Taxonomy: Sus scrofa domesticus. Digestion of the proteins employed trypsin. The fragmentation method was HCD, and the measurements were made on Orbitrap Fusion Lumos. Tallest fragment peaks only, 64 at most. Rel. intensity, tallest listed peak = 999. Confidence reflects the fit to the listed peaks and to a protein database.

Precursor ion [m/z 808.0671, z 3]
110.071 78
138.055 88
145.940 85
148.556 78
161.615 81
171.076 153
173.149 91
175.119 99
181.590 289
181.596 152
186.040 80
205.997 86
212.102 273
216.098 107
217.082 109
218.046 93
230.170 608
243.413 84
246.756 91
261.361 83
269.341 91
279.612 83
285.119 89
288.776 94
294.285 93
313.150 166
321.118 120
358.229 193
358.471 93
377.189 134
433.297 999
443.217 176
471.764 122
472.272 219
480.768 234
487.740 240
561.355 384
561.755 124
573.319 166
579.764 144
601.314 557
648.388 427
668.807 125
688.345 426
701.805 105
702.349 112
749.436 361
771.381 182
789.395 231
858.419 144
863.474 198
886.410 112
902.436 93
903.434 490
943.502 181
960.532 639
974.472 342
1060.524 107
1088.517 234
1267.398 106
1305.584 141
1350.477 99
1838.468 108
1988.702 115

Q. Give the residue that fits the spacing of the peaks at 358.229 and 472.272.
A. The gap equals 114.043 and corresponds to asparagine (N), which has a residue mass of 114.043.

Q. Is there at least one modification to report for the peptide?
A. Modified: yes (a TMT 6/10/11-plex tag on the N-terminus and a TMT 6/10/11-plex tag on K19).

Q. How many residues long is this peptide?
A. The peptide has 19 residues.

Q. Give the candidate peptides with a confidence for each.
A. [TMT6plex]-QNESTNANSEGTPNTSQGK[TMT6plex]
Probability: 0.99

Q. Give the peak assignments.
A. y2 at 433.30 | y7 at 960.53 | whole tag at 230.17 | b3 at 601.31 | b6 at 903.43 | y4 at 648.39 | b4 at 688.35 | y3 at 561.36 | y5 at 749.44 | b7 at 974.47 | internal-PN at 212.10 | b8 at 1088.52 | y7^2+ at 480.77 | b5 at 789.40 | b2 at 472.27 | y6 at 863.47 | b1 at 358.23 | b5-H2O at 771.38 | y7-NH3 at 943.50 | a3 at 573.32 | internal-TPN at 313.15 | y7-H2O^2+ at 471.76 | b6-NH3 at 886.41 | internal-ES at 217.08 | internal-TN at 216.10 | a8 at 1060.52 | y16-H2O^2+ at 902.44

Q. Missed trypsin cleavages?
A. None were missed.

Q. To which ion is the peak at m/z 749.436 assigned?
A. m/z: 749.436 | Ion: y5 | Description: the last 5 residues (TSQGK), charge 1+

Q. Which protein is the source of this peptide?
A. Retroelement silencing factor 1 (A0A8D0MII5), residues 881 to 899 (shared; other genes: 24).